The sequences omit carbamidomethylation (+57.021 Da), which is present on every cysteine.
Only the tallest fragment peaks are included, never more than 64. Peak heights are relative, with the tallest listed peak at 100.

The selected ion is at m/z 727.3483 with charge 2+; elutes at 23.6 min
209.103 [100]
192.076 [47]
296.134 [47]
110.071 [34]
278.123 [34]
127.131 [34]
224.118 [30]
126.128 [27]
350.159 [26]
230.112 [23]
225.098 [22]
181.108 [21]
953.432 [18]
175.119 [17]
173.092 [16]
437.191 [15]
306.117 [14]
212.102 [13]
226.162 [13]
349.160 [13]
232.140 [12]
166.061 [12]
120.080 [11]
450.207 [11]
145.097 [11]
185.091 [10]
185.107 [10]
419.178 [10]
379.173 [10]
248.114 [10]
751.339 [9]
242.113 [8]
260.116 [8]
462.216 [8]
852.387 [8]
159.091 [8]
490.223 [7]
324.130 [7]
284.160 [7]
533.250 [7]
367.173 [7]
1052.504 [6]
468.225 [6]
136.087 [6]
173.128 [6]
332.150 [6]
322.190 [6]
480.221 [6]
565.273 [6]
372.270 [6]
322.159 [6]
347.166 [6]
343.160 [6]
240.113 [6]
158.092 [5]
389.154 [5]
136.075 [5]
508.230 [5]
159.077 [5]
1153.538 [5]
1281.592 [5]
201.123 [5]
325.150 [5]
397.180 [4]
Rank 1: TAGATVTTGENEFR
Estimated probability: 0.99
Modifications: none
Molecular formula: C60H96N18O24
Share of listed intensity explained: 18%
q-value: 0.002
Measured neutral mass: 1452.682 Da
Stretches of unproven order: T1-A2, G9-E10, N11-E12
Identified fragments: [(120.080, "imm F"), (145.097, "a2"), (158.092, "y1-NH3"), (173.092, "b2"), (175.119, "y1"), (212.102, "b3-H2O"), (230.112, "b3"), (322.190, "y2"), (565.273, "y4"), (751.339, "y6"), (852.387, "y7"), (953.432, "y8"), (1052.504, "y9"), (1153.538, "y10"), (1281.592, "y12")]

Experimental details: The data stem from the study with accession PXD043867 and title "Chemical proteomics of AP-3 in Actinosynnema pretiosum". The biological material was derived from Actinosynnema pretiosum. The study asks which proteins of the ansamitocin P-3 (AP-3) producer Actinosynnema pretiosum bind its own product. Cell lysates were photo-crosslinked with an AP-3-derived diazirine-alkyne probe (QG-YNE) or a control probe lacking AP-3 (dead-YNE), enriched on streptavidin, and compared by TMT 2-plex in three assays with different UV exposure times. The sample: strain: ATCC 31280; material: mycelium cell lysate; genotype: wild type; extract: photoaffinity probe pull-down, streptavidin enrichment; tmt mix: dead-YNE control probe (126) and QG-YNE AP-3 probe (127). Peptides were produced with trypsin as the protease. The measurements used Orbitrap Fusion Lumos as the mass spectrometer and HCD for fragmentation.